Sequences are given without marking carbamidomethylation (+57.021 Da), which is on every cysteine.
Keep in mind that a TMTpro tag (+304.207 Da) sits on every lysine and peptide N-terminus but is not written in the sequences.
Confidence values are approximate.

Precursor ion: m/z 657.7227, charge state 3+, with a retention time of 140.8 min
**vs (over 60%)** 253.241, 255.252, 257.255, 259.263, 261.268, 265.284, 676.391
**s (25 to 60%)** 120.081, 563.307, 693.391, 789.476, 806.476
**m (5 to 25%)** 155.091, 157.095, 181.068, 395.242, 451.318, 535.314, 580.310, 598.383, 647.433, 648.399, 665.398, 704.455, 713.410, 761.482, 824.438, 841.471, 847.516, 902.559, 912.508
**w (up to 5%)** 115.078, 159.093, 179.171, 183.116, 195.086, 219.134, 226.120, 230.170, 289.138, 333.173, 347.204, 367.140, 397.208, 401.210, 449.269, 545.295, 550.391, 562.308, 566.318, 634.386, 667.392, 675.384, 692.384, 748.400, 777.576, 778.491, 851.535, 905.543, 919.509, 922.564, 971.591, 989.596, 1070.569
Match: MSGLIVGSAFGPVK [99%]
Modified residues: only the fixed ones
Formula: C78[13C]14H153N17[15N]4O23S
Calculated monoisotopic mass: 1970.1520 Da
Error: -2.9 ppm
Explained intensity: 17%
Bond coverage: 10 of 13
Protein: General transcription factor 3C polypeptide 4 (Gtf3c4, G3IFQ2)
Location: 324-337
Organism: Cricetulus griseus
Precursor neutral mass: 1970.146 Da
Residues the ladder does not order: M1-G3, G7-S8
Ions assigned: 120.081: imm(F), 451.318: y1, 550.391: y2, 562.308: b3-H2O, 580.310: b3, 647.433: y3, 665.398: a4, 675.384: b4-H2O, 693.391: b4, 704.455: y4, 806.476: b5, 851.535: y5, 905.543: b6, 922.564: y6
Likely also present: GSNLLLSAAQDFK, charge 3, m/z 658.05; its peaks: 449.269: b2, 563.307: b3, 598.383: y2, 676.391: b4, 713.410: y3, 789.476: b5, 841.471: y4, 902.559: b6, 912.508: y5, 989.596: b7

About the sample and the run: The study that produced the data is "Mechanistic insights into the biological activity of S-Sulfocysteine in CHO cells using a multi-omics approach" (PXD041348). Sample origin: Cricetulus griseus. Recorded for this sample: run type: fraction series; strain: CHO-K1 GS; material: cells; extract: tryptic peptides, high pH reversed-phase fraction; fraction: fraction 4. Enzymatic digestion was performed using trypsin. Instrument = timsTOF Pro.